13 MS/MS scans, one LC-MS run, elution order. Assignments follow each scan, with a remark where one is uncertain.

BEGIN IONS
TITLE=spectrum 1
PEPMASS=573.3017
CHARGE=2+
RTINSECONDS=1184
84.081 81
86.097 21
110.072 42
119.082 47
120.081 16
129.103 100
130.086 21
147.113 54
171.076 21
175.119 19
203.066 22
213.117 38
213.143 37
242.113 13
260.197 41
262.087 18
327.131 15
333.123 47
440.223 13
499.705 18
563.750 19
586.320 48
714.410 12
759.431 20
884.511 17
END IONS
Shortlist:
1) TC[+57.0215]AVKPNDLK	0.95
Theoretical neutral mass: 1144.5910 Da | Bond coverage: 6 of 9 | Protein: VWFA domain-containing protein (DPMN_110612, A0A9D4KCQ4) | Position in protein: 422-431 | Residues the ladder does not order: T1-C2, P6-D8
Fragment matches: 129.103 [y(1)-H2O], 84.081 [imm. K-NH3], 147.113 [y(1)], 586.320 [y(5)], 333.123 [b(3)], 260.197 [y(2)], 130.086 [y(1)-NH3], 86.097 [imm. L/I], 262.087 [b(2)], 884.511 [y(8)], 327.131 [internal-PND], 714.410 [y(6)]

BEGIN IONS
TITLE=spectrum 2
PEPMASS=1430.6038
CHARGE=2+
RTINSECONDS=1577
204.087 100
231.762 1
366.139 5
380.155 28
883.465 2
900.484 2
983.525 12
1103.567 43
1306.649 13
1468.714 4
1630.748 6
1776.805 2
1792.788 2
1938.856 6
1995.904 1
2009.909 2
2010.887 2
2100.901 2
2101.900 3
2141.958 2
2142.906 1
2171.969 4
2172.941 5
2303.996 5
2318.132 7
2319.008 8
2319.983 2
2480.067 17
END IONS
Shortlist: unknown

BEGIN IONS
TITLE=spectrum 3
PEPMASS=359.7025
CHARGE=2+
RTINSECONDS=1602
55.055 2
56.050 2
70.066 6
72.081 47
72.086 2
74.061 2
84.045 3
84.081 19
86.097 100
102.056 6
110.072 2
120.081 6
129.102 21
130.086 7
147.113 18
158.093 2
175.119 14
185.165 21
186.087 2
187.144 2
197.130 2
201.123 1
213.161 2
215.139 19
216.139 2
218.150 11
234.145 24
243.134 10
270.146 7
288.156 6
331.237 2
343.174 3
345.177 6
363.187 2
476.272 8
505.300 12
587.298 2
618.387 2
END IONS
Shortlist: not identified

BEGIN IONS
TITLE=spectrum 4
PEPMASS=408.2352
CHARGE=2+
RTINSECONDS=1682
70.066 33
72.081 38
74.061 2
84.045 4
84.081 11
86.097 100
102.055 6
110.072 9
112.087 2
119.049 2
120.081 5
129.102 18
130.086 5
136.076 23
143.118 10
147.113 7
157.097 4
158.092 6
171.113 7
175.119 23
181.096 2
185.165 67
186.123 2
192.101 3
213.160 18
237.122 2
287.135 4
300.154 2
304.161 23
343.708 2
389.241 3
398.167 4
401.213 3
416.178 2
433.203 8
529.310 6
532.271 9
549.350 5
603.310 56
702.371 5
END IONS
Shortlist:
1) LVAVEER	0.98
Theoretical neutral mass: 814.4549 Da | Bond coverage: 6 of 6 | Residues the ladder does not order: none
Fragment matches: 86.097 [imm. L/I], 185.165 [a(2)], 603.310 [y(5)], 72.081 [imm. V], 304.161 [y(2)], 175.119 [y(1)], 213.160 [b(2)], 143.118 [internal-VA-CO], 532.271 [y(4)], 433.203 [y(3)], 171.113 [internal-VA], 102.055 [imm. E], 158.092 [y(1)-NH3], 702.371 [y(6)], 287.135 [y(2)-NH3], 84.045 [imm. E-H2O], 112.087 [imm. R-NH3], 416.178 [y(3)-NH3], 300.154 [internal-AVE]

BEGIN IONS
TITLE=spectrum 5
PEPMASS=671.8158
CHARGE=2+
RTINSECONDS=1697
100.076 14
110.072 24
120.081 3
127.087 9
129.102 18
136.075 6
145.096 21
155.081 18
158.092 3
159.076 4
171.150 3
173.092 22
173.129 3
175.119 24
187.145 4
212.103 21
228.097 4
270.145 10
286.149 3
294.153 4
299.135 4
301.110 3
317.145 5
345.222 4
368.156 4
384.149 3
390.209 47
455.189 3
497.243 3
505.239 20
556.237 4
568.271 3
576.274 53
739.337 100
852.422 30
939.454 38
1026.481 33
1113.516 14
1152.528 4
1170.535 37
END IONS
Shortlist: none found

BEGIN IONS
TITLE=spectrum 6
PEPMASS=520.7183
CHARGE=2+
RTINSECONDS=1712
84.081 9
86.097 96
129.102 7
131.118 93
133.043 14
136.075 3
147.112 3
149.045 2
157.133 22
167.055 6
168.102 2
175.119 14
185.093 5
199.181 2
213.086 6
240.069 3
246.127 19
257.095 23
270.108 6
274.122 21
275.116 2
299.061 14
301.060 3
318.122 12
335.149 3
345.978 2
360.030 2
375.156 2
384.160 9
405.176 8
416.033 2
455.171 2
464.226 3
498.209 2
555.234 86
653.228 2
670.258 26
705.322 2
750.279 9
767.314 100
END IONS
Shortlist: not identified

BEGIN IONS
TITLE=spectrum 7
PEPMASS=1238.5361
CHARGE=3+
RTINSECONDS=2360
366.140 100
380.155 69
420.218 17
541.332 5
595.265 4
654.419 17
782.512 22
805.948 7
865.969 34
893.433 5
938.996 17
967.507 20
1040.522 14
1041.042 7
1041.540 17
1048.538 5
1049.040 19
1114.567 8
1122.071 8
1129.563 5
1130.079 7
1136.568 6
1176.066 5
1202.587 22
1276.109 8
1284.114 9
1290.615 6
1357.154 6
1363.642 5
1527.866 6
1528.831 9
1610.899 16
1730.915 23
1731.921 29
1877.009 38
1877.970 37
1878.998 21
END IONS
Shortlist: unassigned

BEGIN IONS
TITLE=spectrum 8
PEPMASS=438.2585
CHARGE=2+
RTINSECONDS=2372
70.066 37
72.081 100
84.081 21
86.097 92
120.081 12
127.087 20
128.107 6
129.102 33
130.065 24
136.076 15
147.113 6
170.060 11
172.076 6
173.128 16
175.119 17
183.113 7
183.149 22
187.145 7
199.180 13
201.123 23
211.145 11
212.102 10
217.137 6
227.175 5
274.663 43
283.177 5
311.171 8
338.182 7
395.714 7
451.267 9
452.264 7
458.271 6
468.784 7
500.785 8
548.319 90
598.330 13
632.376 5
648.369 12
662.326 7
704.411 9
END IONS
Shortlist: none found

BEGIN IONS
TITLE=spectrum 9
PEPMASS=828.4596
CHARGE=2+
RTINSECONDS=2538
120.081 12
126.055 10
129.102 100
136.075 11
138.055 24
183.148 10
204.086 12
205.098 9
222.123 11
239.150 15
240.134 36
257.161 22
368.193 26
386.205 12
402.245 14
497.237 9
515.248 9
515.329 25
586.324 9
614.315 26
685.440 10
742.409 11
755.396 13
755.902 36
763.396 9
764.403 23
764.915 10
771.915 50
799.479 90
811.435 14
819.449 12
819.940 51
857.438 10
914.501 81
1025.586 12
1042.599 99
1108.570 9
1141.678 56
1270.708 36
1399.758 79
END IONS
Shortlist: none found

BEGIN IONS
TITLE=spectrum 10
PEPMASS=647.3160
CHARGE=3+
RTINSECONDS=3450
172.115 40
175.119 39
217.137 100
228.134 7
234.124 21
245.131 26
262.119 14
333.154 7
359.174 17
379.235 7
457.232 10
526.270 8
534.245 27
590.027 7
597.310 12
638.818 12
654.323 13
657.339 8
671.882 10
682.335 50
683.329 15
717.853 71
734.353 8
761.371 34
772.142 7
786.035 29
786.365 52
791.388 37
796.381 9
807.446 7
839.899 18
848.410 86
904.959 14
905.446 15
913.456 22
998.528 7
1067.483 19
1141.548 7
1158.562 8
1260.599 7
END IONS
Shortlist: no confident match

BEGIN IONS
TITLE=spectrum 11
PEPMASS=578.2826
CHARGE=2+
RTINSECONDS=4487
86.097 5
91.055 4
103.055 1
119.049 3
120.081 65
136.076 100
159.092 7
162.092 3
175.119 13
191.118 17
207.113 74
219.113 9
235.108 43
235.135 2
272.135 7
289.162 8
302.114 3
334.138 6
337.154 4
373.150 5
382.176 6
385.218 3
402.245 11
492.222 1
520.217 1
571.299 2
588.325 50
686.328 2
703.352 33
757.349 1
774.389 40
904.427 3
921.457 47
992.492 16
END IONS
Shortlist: unassigned

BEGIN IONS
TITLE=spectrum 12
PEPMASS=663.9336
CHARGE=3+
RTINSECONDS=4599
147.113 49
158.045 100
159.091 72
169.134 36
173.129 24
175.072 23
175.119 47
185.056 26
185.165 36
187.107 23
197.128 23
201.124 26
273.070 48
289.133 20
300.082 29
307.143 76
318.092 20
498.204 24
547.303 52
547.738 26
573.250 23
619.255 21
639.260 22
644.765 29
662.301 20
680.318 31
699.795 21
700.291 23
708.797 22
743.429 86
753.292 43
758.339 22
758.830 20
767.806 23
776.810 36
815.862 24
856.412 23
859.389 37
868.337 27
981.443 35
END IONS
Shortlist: no reliable match

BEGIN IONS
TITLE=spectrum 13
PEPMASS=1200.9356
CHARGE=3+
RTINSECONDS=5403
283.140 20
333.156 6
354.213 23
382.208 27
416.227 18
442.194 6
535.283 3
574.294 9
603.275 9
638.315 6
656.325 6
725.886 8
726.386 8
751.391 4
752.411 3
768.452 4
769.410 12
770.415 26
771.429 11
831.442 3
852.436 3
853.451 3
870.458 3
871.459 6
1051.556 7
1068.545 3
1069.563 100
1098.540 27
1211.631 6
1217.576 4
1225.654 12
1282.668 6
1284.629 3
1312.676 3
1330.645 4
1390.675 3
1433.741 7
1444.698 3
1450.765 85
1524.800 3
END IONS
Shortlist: no reliable match

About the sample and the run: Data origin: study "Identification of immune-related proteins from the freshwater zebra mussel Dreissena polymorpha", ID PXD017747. The analysed material came from Dreissena polymorpha. Proteins were proteolysed with trypsin. The mass spectrometer was Q Exactive HF.